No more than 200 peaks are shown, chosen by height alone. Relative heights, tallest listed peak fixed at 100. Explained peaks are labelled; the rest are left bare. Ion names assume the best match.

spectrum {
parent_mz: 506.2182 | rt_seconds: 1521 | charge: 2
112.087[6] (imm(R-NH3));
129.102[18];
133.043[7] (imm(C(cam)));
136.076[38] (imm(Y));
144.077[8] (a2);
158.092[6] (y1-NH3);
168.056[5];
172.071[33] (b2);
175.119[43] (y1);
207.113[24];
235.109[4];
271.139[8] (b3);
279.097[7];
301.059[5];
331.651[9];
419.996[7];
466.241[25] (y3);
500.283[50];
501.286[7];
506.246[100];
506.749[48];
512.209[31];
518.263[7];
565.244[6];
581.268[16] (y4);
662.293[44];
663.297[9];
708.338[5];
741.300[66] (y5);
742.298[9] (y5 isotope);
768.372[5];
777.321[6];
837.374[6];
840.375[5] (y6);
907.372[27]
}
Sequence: NGVC[+57.0215]DQYR
Assignment confidence: 99%
Alternative assignments: n/a
Modified residues: carbamidomethylation on C4
Elemental formula: C40H62N14O15S
Mass error: -2.1 ppm
Backbone bonds with an ion: 5 of 7
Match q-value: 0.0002
Measured neutral mass: 1010.422 Da
Stretches of unproven order: N1-G2, Q6-Y7

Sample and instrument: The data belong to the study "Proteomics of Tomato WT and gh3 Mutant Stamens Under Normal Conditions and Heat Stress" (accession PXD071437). The sample derives from Solanum lycopersicum. Experimental condition: strain: Micro-Tom; material: stamens from 10 mm floral buds. Enzyme: trypsin. Run on Q Exactive.